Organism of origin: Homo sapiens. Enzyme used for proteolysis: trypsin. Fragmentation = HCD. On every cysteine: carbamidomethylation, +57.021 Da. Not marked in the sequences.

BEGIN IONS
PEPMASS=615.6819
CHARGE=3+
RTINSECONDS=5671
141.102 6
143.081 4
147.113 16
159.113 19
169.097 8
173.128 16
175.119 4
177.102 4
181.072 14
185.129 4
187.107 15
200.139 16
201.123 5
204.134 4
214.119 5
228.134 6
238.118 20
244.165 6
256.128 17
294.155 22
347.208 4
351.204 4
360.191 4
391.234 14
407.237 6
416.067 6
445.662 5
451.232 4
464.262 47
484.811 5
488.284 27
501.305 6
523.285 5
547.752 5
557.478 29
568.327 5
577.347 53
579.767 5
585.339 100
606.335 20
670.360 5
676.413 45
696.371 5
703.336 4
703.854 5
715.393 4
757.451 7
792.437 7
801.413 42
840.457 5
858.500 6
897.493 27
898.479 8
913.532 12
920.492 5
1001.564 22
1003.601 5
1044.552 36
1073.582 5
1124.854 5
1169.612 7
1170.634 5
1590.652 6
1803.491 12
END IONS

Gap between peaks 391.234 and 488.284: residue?
The gap is 97.050, which matches proline (P), residue mass 97.053.

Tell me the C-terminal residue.
That is lysine (K).

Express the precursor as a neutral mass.
M = (m/z − 1.00728) × 3 = 1844.024 Da.

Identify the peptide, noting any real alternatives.
1. [+43.0058]-HIIGLVPASISEPPPFK | 99%

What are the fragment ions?
y5 = 585.34, b5 = 577.35, b4 = 464.26, b6 = 676.41, y7 = 801.41, y4 = 488.28, b2 = 294.16, internal PAS-18 = 238.12, internal PAS = 256.13, internal SI-28 = 173.13, y1 = 147.11, y3 = 391.23, b1 = 181.07, b9-18 = 913.53, internal PA = 169.10, y11 = 1169.61, internal PA-28 = 141.10, b3 = 407.24, internal SI = 201.12, y6-18 = 696.37

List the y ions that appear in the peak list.
y1, y3, y4, y5, y7 and y11.

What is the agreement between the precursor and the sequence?
By calculation the m/z is 615.6805, which means an error of +2.3 ppm.